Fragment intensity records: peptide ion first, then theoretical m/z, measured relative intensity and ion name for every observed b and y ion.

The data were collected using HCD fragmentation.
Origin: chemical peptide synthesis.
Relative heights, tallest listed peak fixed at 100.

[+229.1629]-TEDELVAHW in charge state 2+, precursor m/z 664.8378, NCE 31
205.097=3 "y1";
331.218=2 "b1";
342.156=54 "y2";
413.193=14 "y3";
460.260=4 "b2";
512.262=3 "y4";
562.793=14 "b8++";
575.287=23 "b3";
625.346=1 "y5";
704.330=49 "b4";
754.388=2 "y6";
817.414=87 "b5";
916.482=73 "b6";
987.520=100 "b7";
1124.578=1 "b8"

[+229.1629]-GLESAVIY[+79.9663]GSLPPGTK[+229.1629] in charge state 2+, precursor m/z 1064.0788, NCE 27
287.192=1 "b1";
376.276=12 "y1";
400.276=4 "b2";
477.323=2 "y2";
529.318=10 "b3";
616.350=5 "b4";
631.398=8 "y4";
687.387=12 "b5";
728.450=100 "y5";
786.456=17 "b6";
841.534=5 "y6";
899.540=13 "b7";
928.567=3 "y7";
985.588=10 "y8";
1142.570=8 "b8";
1199.591=2 "b9";
1228.618=6 "y9";
1286.623=3 "b10";
1341.702=7 "y10";
1399.707=26 "b11";
1440.770=3 "y11";
1496.760=1 "b12";
1598.839=3 "y13"

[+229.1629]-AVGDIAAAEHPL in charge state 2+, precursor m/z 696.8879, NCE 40
229.155=80 "y2";
301.207=27 "b1";
366.214=6 "y3";
400.276=19 "b2";
457.297=6 "b3";
572.324=100 "b4";
582.814=3 "b10++";
685.408=52 "b5";
756.445=57 "b6";
827.482=46 "b7";
898.520=33 "b8";
1027.562=25 "b9"

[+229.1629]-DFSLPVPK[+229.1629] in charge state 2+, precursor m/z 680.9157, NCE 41
345.197=27 "b1";
376.276=10 "y1";
473.328=100 "y2";
492.266=16 "b2";
572.397=4 "y3";
579.298=46 "b3";
669.450=21 "y4";
692.382=34 "b4";
782.534=3 "y5";
789.434=11 "b5";
869.566=2 "y6";
888.503=12 "b6";
1016.634=2 "y7"